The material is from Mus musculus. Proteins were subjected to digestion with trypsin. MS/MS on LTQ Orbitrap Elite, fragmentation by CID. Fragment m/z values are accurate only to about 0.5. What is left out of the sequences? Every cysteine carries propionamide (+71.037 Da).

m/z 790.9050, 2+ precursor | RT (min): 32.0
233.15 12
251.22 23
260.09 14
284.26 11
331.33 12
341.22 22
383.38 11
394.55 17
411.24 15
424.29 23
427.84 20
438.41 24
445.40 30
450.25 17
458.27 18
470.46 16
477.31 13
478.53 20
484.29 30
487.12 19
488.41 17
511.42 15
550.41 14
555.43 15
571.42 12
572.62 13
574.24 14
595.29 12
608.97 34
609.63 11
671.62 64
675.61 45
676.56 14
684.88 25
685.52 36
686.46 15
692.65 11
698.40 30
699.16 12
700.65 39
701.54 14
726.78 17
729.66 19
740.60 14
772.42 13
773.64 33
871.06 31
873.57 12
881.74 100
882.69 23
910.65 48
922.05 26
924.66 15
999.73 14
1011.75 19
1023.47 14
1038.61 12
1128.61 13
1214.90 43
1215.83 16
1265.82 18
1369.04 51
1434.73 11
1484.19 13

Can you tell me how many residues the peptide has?
Residue count: 15.

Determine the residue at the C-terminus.
Residue: lysine (K).

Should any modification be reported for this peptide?
Modified: yes (oxidation on M7).

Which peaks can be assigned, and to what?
{"881.74": "y(8)", "671.62": "y(6)", "1369.04": "y(13)", "910.65": "b(9)", "1214.90": "y(11)", "700.65": "b(7)", "445.40": "y(4)", "882.69": "y(8) 13C", "478.53": "b(5)-H2O", "1011.75": "y(9)-NH3", "1215.83": "y(11) 13C", "701.54": "b(7) 13C", "331.33": "y(3)"}

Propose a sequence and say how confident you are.
IVPGEGM[Oxidation]PLPENPSK
Posterior probability: 98%

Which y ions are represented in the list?
y3, y4, y6, y8, y11 and y13.

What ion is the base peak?
The peak at m/z 881.74 is y(8): the last 8 residues (PLPENPSK), charge 1+.